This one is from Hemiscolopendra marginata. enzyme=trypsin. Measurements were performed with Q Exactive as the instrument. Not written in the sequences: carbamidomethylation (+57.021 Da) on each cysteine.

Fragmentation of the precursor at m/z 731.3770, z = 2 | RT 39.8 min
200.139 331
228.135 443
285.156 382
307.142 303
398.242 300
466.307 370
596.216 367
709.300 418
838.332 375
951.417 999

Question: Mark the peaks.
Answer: 307.14 y2 +CK, 596.22 y4 +CE, 709.30 y5 +I, 838.33 y6 +E, 951.42 y7 +L, 398.24 b4, 200.14 internal IN-CO, 228.14 internal IN, 285.16 internal GIN

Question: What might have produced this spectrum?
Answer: IGINILEICECK, probability 0.99

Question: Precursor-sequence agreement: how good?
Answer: +1.9 ppm, based on a calculated m/z of 731.3756.